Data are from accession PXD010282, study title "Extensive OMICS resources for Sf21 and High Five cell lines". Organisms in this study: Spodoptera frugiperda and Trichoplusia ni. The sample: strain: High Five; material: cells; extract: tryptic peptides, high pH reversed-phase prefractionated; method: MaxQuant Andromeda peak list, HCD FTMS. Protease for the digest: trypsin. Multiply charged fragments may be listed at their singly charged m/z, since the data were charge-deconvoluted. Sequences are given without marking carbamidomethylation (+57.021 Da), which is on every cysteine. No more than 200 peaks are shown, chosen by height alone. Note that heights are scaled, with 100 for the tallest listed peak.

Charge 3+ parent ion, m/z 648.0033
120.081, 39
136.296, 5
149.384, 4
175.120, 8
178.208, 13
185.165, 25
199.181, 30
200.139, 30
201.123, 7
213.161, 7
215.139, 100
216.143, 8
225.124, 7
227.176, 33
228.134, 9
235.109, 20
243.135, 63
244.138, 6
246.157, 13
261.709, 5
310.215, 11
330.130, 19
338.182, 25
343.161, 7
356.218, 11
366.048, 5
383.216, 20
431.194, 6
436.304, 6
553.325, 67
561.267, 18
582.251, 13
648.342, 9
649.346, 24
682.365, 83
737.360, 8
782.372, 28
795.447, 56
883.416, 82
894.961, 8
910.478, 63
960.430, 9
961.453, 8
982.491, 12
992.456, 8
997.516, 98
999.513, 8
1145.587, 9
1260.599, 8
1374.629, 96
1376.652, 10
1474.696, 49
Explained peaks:
| m/z | ion |
|---|---|
| 175.120 | y1 +R |
| 246.157 | y2 +A |
| 383.216 | y3 +H |
| 553.325 | y5 +GL |
| 682.365 | y6 +E |
| 795.447 | y7 +I |
| 910.478 | y8 +D |
| 997.516 | y9 +S |
| 1374.629 | y12 +DDF |
| 737.360 | y13++ +V |
| 243.135 | b2 +EI |
| 356.218 | b3 +I |
| 225.124 | b2-H2O |
| 215.139 | a2 |
| 185.165 | internal-LV-CO |
| 199.181 | internal-II-CO |
| 213.161 | internal-LV |
| 227.176 | internal-II |
| 235.109 | internal-FS |
| 330.130 | internal-VDD |
| 120.081 | F immonium |
| 216.143 | a2 iso1 |
| 244.138 | b2 iso1 |
Interpretation: EIILVDDFSDIEGLHAR (almost certain, 99%)
Molecular formula: C86H136N22O29
Backbone bonds with an ion: 12 of 16
From protein: Polypeptide N-acetylgalactosaminyltransferase (LOC113493984, A0A7E5VHR5)
Location: 223-239
Protein's organism: Trichoplusia ni
Observed mass: 1940.988 Da
Order taken from the database: E1-I2, D6-F8, G13-L14